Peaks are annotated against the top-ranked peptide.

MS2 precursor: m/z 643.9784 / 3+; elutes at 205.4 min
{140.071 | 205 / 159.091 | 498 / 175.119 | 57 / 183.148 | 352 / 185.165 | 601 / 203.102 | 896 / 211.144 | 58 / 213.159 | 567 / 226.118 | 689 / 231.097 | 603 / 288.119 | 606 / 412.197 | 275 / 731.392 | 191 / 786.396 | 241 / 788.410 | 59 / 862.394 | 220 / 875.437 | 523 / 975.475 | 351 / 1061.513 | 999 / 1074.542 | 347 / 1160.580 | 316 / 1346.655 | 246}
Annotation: imm(W) at 159.091; y1 at 175.119; a2 at 203.102; internal PQ at 226.118; b2 at 231.097; b3 at 288.119; internal PQW at 412.197; y12²⁺ at 786.396; y6 at 788.410; y7 at 875.437; y8 at 1061.513; y9 at 1160.580; y10 at 1346.655
Sequence: TEGAPQWVWSTFEHVR
How sure: firm
Monoisotopic mass: 1928.9169 Da
Intensity explained: 68%
Bond coverage: 9 of 15
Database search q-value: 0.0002
Source protein: Cytochrome C (PP_1659, Q88MB5)
Species: Pseudomonas putida
Stretches of unproven order: T1-E2, P5-Q6, T11-V15

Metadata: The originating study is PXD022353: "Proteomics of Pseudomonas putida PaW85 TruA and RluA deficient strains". Species of origin: Pseudomonas putida KT2440. The sample: strain: PaW85 (KT2440 isogenic); material: whole cells; genotype: wild type; medium: M9 glucose + casamino acids; time: mid-log phase. The peptides come from proteins digested with trypsin. Acquisition instrument: LTQ Orbitrap XL.